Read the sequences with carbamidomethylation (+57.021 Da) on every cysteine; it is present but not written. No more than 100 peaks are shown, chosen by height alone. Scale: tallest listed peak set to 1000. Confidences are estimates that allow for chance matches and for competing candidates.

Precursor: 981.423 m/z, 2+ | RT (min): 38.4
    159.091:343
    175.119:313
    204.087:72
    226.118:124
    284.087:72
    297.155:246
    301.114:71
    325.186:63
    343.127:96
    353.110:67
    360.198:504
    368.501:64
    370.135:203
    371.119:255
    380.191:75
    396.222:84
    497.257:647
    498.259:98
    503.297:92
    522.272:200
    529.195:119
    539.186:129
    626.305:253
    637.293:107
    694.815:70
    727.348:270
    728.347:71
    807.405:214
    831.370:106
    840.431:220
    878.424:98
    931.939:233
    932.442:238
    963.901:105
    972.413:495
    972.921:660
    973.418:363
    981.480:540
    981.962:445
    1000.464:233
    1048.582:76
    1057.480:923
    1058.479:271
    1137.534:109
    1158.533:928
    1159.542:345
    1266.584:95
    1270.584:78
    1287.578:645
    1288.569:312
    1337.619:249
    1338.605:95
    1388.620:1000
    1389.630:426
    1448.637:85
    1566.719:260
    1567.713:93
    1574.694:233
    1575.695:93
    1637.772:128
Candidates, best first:
1. QGDSWTETGCLTEHGQR [confident, 99%]
Matched intensity: 67%
Bonds covered: 13 of 16
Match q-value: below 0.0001
From protein: Actin-related protein 2/3 complex subunit (DPMN_024500, A0A9D4RBN6)
Residues: 39-55
Observed mass: 1960.831 Da
Order taken from the database: Q1-D3, G15-Q16
Peaks accounted for: 1388.620 y12, 1158.533 y10, 1057.480 y9, 972.921 precursor-H2O 2+ isotope, 497.257 y4, 1287.578 y11, 360.198 y3, 972.413 precursor-H2O 2+, 1389.630 y12 isotope, 973.418 precursor-H2O 2+ 2nd isotope, 1159.542 y10 isotope, 159.091 Imm-W, 175.119 y1, 1058.479 y9 isotope, 727.348 y6, 371.119 b4-NH3, 626.305 y5, 1000.464 y8, 1574.694 y13, 840.431 y7, 370.135 b4-H2O, 831.370 y14 2+, 498.259 y4 isotope, 1575.695 y13 isotope, 284.087 b3-NH3, 728.347 y6 isotope, 301.114 b3, 694.815 y12 2+

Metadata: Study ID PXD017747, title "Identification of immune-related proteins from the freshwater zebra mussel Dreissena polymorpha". This one is from Dreissena polymorpha. Cleaved with trypsin. The mass spectrometer was Q Exactive HF.